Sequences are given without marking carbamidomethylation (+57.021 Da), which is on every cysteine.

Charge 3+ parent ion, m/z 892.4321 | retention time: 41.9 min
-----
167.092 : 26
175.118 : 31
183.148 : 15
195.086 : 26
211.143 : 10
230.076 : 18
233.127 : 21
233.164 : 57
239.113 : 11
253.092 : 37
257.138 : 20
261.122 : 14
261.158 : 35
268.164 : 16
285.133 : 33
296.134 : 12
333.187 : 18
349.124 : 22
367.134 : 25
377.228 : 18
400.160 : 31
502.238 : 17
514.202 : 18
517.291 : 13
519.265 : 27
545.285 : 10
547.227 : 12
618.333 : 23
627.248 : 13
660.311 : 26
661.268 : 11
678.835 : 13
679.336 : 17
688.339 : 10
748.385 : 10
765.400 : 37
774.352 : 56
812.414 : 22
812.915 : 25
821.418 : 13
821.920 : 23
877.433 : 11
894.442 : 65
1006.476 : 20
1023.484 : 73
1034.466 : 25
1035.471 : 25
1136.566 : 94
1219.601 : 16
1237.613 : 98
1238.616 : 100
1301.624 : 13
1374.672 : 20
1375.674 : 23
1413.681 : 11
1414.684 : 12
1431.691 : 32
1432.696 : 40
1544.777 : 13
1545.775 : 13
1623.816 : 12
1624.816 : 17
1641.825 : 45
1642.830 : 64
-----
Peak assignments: y1 +R (175.118), y3 +SA (333.187), y4 +W (519.265), y5 +V (618.333), y6 +F (765.400), y7 +E (894.442), y8 +E (1023.484), y9 +L (1136.566), y10 +T (1237.613), y11 +H (1374.672), y12 +G (1431.691), y13 +L (1544.777), y14 +P (1641.825), y14(2+) (821.418), b2 +IF (261.158), b4 +FH (545.285), b5 +D (660.311), b6 +N (774.352), b8 +PY (1034.466), b11 +PLG (1301.624), y4-17 (502.238), y10-18 (1219.601), y11-18(2+) (678.835), y12-18 (1413.681), y14-18 (1623.816), y14-17 (1624.816), y14-18(2+) (812.414), a2 (233.164), a4 (517.291), a8 (1006.476), internal-GH-28 (167.092), internal-PL-28 (183.148), internal-GH (195.086), internal-PL (211.143), internal-DN (230.076), internal-PY-28 (233.127), internal-HT (239.113), internal-HD (253.092), internal-FH-28 (257.138), internal-PY (261.122), internal-PLG (268.164), internal-FH (285.133), internal-GHT (296.134), internal-HDN (367.134), internal-FHD (400.160), internal-FHDN (514.202), internal-FFHD (547.227), y11-18(2+) M+1 (679.336), y14-18(2+) M+1 (812.915), y14(2+) M+1 (821.920), b8 M+1 (1035.471), y10 M+1 (1238.616), y11 M+1 (1375.674), y12-18 M+1 (1414.684), y12 M+1 (1432.696), y13 M+1 (1545.775), y14 M+1 (1642.830)
Ranked matches:
- IFFHDNPYPLGHTLEEFVWSAR - 0.99
Mods: none
Error: -8.4 ppm
Backbone bonds with an ion: 17 of 21
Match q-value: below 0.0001
Source protein: Uncharacterized protein (Fjoh_2911, A5FFT0)
Position in protein: 7-28
Residues the ladder does not order: I1-F2, F3-H4, P7-Y8, S20-A21

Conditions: Species sampled: Flavobacterium johnsoniae UW101. Sample conditions: strain: UW101; material: soluble fraction; extract: SDS-PAGE gel bands, trypsin digest. For digestion, trypsin was used. MS used: Orbitrap Fusion Lumos.